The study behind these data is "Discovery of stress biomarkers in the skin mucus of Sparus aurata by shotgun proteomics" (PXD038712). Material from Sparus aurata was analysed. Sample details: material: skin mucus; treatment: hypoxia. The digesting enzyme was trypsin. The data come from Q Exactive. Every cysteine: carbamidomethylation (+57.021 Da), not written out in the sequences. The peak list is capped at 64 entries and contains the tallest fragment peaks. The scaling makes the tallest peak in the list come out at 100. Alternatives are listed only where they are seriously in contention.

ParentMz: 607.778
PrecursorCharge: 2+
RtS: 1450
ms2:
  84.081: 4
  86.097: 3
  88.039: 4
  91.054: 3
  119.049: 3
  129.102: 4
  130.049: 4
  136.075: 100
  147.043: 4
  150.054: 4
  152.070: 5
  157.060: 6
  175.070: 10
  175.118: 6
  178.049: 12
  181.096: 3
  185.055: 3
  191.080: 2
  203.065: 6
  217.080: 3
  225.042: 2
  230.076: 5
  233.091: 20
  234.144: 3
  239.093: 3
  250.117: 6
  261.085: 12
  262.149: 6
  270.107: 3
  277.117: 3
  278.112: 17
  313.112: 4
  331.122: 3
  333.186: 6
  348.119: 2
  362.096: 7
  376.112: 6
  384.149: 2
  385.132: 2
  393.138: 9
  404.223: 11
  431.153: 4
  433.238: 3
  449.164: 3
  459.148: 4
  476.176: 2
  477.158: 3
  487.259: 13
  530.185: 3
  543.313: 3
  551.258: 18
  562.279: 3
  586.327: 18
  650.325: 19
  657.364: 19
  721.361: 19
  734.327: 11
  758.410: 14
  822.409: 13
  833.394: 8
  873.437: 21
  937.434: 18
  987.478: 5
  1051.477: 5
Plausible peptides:
1. YNDTAVM[+15.9949]AASR	near certain, 99%
Chemical formula: C49H79N15O19S
Monoisotopic mass: 1213.5397 Da
Order not shown by the fragments: none
Peak annotations:
175.118  y1
262.149  y2
333.186  y3
404.223  y4
551.258  y5
650.325  y6
721.361  y7
822.409  y8
937.434  y9
1051.477  y10
278.112  b2
393.138  b3
487.259  y5-CH4SO
586.327  y6-CH4SO
657.364  y7-CH4SO
758.410  y8-CH4SO
873.437  y9-CH4SO
987.478  y10-CH4SO
261.085  b2-NH3
376.112  b3-NH3
476.176  b4-H2O
477.158  b4-NH3
250.117  a2
217.080  int DT
230.076  int ND
313.112  int NDT-H2O
331.122  int NDT
88.039  imm D
136.075  imm Y